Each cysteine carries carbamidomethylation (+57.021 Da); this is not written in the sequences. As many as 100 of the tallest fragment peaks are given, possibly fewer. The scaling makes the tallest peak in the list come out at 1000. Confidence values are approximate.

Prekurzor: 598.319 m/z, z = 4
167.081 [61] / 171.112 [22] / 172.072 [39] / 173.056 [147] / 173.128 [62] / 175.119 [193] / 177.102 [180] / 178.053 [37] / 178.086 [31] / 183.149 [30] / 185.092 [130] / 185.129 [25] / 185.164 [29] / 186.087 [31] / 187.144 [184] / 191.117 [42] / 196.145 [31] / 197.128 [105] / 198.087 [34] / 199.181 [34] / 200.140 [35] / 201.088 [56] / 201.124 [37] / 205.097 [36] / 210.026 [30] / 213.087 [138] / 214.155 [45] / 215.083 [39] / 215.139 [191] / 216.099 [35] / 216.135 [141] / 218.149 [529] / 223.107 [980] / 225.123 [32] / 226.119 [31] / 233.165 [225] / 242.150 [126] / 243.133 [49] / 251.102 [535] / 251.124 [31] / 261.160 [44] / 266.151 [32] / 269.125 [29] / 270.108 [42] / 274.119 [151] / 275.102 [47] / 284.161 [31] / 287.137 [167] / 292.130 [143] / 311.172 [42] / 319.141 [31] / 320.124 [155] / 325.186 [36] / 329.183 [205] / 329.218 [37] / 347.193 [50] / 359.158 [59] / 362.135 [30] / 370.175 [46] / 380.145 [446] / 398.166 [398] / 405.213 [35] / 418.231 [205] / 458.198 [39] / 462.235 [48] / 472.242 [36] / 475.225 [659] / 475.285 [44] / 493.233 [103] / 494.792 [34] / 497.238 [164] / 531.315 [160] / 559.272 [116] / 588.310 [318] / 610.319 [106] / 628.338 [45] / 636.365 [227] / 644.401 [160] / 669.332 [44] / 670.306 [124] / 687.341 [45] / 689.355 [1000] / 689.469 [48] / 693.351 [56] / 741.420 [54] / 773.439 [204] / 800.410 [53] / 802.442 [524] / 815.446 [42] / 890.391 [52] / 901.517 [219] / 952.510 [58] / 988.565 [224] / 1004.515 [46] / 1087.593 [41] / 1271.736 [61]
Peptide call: N(+0.98)GFIQSLKDDPSVSKEILAEAK
Probability: 95%
Next best: none in contention
Modifications: deamidation on N1; Elemental formula: C105H172N26O37; Explained intensity: 25%; Protein match: Immunoglobulin G-binding protein A (spa, P38507); Protein positions: 297-318; Protein's organism: Staphylococcus aureus; Neutral mass: 2389.247 Da; Residues whose order the peaks leave open: N1-G2, I4-L7, K8-D9, P11-V13, A21-K22
Fragment matches: 218.149 y2; 636.365 y12++; 988.565 y9; 901.517 y8; 418.231 y4; 329.183 y3-H2O; 773.439 y7; 644.401 y6; 531.315 y5; 320.124 b3; 173.056 b2; 292.130 a3; 1271.736 y12; 359.158 int KDD; 800.410 b15-H2O++; 347.193 y3; 1004.515 b9; 815.446 y15++; 201.124 y2-NH3; 329.218 int SLK; 472.242 int LKDD; 200.140 y2-H2O; 494.792 y9++; 266.151 int PSV-H2O; 284.161 int PSV

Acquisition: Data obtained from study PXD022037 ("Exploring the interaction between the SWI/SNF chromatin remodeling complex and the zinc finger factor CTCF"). The sample was prepared from Homo sapiens. Affinity purification mass spectrometry of CTCF immunoprecipitates from a Wilms tumour cell line overexpressing CTCF, to map co-associated SWI/SNF chromatin remodeling complex subunits. Lysates were treated with or without Benzonase to remove DNA/RNA-mediated associations, and an IgG immunoprecipitation served as negative control. Sample details: strain: WiT49; material: cell lysate immunoprecipitate; genotype: CTCF overexpression; treatment: anti-CTCF immunoprecipitation; lysate pretreatment: Benzonase. The proteins underwent trypsin digestion. Instrument and fragmentation method: Q Exactive HF, HCD.